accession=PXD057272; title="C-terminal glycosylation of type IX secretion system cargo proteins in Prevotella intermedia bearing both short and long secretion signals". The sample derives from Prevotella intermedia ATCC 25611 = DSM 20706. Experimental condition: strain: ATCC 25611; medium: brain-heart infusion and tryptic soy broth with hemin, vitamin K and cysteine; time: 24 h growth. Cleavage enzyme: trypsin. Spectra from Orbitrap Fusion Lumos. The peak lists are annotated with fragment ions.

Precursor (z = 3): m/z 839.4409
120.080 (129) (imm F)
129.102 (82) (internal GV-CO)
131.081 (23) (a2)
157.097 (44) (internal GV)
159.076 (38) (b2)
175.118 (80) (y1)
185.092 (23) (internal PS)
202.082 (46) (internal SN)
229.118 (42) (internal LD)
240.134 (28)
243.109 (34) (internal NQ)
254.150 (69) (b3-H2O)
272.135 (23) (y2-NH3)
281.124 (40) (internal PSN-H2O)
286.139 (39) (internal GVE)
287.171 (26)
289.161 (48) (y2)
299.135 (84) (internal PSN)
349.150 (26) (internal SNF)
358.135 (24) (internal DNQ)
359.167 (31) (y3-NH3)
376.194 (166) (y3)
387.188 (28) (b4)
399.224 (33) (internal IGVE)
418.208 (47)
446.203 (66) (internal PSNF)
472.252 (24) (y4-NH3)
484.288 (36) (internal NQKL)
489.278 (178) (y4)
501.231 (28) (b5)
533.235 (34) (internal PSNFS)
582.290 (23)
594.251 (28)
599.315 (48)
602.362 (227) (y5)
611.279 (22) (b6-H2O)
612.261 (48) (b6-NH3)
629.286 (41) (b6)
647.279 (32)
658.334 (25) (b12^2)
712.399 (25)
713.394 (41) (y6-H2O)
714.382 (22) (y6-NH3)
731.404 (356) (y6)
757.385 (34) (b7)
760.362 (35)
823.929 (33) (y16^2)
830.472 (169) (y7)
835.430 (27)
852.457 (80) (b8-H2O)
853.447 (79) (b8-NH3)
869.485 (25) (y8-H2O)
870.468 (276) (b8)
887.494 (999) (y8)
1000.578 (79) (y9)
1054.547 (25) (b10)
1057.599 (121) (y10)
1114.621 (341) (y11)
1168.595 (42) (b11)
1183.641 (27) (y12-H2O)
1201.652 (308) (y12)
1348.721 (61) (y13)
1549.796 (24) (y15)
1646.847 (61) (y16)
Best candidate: GTLDNQKLPSNFSGGIGVEILSNR (99%)
PTMs: none | Chemical formula: C108H178N32O37 | Residues whose order the peaks leave open: G1-T2, L3-D4